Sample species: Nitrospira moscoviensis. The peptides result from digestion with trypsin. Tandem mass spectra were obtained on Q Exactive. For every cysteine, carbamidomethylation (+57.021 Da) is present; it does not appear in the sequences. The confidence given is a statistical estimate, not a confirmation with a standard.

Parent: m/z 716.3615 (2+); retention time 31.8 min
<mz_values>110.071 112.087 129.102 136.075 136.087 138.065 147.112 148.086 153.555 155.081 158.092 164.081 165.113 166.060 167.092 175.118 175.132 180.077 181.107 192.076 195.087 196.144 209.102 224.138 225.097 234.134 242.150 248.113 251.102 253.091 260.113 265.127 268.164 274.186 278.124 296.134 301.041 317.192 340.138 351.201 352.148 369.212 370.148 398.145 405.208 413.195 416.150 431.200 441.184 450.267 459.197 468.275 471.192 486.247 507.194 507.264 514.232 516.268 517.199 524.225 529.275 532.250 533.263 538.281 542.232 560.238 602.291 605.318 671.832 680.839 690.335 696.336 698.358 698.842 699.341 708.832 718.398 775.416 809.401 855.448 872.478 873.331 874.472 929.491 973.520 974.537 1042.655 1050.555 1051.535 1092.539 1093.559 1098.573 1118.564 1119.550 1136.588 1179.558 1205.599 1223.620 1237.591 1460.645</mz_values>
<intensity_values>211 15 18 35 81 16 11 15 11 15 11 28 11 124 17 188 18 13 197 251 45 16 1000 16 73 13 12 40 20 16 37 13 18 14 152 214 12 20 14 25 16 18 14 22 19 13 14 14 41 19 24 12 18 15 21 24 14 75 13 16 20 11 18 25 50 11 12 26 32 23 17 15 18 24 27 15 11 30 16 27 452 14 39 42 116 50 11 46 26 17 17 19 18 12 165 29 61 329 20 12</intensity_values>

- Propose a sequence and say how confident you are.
  AHSYTPGLTVTER
Est. probability: 99%
Competing matches: none close

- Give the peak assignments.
  110.071 imm H; 112.087 imm R-NH3; 136.075 imm Y; 155.081 PG internal; 158.092 y1-NH3; 175.118 y1; 181.107 a2; 209.102 b2; 225.097 HS internal; 251.102 SY internal; 268.164 PGL internal; 278.124 b3-H2O; 296.134 b3; 352.148 SYT internal; 369.212 TPGL internal; 405.208 y3; 431.200 a4; 441.184 b4-H2O; 459.197 b4; 468.275 PGLTV internal; 532.250 a5; 542.232 b5-H2O; 560.238 b5; 605.318 y5; 671.832 y12-H2O²⁺; 680.839 y12²⁺; 718.398 y6; 775.416 y7; 809.401 b8-H2O; 855.448 y8-NH3; 872.478 y8; 973.520 y9; 1118.564 y10-H2O; 1119.550 y10-NH3; 1136.588 y10; 1205.599 y11-H2O; 1223.620 y11

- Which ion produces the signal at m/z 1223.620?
  The ion y11 gives the peak at m/z 1223.620; it corresponds to the last 11 residues (SYTPGLTVTER), charge 1+.

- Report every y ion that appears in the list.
  y1, y3, y5, y6, y7, y8, y9, y10, y11 and y12.